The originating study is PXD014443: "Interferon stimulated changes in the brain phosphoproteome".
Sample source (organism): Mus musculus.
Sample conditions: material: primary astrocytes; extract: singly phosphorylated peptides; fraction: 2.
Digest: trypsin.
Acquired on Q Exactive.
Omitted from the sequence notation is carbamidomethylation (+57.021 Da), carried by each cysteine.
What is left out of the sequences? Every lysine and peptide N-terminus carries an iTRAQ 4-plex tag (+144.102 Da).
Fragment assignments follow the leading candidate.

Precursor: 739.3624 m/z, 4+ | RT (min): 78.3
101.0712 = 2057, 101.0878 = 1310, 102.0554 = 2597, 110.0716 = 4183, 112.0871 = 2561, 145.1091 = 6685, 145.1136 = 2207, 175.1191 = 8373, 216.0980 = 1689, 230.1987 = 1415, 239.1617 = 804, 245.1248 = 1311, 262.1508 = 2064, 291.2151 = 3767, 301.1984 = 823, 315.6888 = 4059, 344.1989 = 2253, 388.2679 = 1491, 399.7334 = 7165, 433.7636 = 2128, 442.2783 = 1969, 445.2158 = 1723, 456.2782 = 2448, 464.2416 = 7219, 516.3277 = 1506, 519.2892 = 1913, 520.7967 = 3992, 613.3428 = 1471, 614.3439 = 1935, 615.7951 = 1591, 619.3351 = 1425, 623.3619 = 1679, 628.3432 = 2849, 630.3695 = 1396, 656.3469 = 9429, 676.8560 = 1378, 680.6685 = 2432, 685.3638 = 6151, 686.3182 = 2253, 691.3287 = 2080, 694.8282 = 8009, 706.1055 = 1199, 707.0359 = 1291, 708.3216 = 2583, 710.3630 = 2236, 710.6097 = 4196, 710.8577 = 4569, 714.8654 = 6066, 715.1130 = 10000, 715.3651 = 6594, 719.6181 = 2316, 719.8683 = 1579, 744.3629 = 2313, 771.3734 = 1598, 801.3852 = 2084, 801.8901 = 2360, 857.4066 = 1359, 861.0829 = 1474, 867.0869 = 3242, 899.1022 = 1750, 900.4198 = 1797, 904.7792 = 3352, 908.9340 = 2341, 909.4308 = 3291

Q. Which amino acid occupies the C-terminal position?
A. Arginine, symbol R.

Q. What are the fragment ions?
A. y1 = 175.1191 | y2 = 262.1508 | y5 = 519.2892 | y6 = 656.3469 | y7 = 771.3734 | y8++ = 464.2416 | y11++ = 615.7951 | y13++ = 694.8282 | y14++ = 744.3629 | y15++ = 801.3852 | y17++ = 908.9340 | b4 = 630.3695 | b4++ = 315.6888 | y2-NH3 = 245.1248 | y13-NH3++ = 686.3182 | y17-NH3++ = 900.4198 | b4-NH3 = 613.3428 | b6-H3PO4++ = 399.7334 | b7-H3PO4++ = 456.2782 | b8-H3PO4++ = 520.7967 | b10-H3PO4++ = 628.3432 | b11-H3PO4++ = 685.3638 | a1 = 230.1987 | parent-H3PO4++++ = 714.8654 | int SQ = 216.0980 | Q immonium = 101.0712 | E immonium = 102.0554 | H immonium = 110.0716 | R-NH3 immonium = 112.0871 | whole tag = 145.1091 | parent-H3PO4++++ M+1 = 715.1130 | parent-H3PO4++++ M+2 = 715.3651 | y15++ M+1 = 801.8901 | y17++ M+1 = 909.4308

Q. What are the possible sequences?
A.
#1 ISERVS[Phospho]LESQNVGTSTDRDHSGISR - 0.90

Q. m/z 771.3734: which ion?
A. The ion y7 accounts for m/z 771.3734: the last 7 residues (DHSGISR), charge 1+.